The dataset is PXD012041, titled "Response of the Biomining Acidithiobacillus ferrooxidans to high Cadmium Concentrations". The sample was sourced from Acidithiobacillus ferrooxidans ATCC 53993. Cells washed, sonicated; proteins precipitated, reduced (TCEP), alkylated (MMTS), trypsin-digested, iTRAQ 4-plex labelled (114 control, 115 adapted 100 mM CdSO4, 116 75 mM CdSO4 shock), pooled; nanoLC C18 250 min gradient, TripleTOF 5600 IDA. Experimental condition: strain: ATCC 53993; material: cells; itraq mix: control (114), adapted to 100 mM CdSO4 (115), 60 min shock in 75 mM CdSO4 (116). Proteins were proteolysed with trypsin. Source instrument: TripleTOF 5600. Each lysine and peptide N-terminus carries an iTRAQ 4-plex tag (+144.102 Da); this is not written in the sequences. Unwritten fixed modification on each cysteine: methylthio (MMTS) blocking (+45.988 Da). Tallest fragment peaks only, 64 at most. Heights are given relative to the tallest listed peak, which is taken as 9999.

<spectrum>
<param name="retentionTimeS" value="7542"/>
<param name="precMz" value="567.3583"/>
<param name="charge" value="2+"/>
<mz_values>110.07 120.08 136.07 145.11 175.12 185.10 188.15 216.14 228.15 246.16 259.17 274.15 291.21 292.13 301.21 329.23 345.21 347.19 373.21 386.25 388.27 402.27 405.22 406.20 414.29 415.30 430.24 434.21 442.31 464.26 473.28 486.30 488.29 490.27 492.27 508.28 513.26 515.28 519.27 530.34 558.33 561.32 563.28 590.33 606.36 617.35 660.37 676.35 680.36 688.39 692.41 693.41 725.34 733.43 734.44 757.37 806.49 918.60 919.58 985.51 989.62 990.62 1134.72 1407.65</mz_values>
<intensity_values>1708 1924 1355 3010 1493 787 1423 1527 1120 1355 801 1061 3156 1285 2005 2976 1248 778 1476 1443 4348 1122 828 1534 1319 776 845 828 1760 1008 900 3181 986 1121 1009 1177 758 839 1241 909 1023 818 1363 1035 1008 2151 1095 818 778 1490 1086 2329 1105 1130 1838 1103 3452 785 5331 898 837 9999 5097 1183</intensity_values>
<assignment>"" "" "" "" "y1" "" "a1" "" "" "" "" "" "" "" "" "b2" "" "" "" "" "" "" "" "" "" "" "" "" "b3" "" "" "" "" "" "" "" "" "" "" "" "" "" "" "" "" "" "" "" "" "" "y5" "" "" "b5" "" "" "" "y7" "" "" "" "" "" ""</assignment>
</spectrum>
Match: ALLYQLLR [highly likely]
Theoretical neutral mass: 1132.7090 Da | Precursor mass error: -6.1 ppm | Explained intensity: 10% | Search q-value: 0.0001 | Precursor neutral mass: 1132.702 Da